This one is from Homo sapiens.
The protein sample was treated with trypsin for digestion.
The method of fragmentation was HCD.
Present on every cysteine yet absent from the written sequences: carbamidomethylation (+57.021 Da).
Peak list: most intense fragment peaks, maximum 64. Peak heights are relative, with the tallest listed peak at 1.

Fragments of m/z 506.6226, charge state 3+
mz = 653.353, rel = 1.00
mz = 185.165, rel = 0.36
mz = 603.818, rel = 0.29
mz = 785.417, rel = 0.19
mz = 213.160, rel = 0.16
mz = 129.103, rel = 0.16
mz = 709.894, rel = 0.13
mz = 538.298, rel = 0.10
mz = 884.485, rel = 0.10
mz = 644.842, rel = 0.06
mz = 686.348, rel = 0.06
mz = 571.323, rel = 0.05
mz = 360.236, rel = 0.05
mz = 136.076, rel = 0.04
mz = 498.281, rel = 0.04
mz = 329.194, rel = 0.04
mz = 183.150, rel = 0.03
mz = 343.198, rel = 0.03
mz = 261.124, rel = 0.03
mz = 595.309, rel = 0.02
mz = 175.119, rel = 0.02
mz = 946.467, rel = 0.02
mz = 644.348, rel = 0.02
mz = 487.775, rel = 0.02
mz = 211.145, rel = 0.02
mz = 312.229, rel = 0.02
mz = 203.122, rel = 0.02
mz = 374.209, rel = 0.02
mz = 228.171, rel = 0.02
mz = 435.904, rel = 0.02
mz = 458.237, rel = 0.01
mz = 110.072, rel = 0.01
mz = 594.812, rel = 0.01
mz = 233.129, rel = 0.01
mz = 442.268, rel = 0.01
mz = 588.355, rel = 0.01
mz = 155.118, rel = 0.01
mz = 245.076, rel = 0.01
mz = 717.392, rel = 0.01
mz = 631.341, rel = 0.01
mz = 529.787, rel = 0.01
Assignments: 653.35 = y11++ | 185.17 = a2 | 603.82 = y10++ | 213.16 = b2 | 709.89 = y12++ | 538.30 = y9++ | 644.84 = y11-NH3++ | 571.32 = y5-NH3 | 360.24 = y3 | 595.31 = y10-NH3++ | 175.12 = y1 | 644.35 = y11-H2O++ | 487.78 = y8++ | 312.23 = b3 | 435.90 = y11+++ | 594.81 = y10-H2O++ | 717.39 = y6 | 529.79 = y9-NH3++
Peptide call: VIVMTTREVEKGR (very high)
Chemical formula: C64H116N20O20S; Calculated mass: 1516.8395 Da; Cleavages seen: 8 of 12; From protein: Tyrosine-protein phosphatase non-receptor type 6 (PTPN6, P29350); Position in protein: 346-358; Protein's organism: Homo sapiens; Measured neutral mass: 1516.846 Da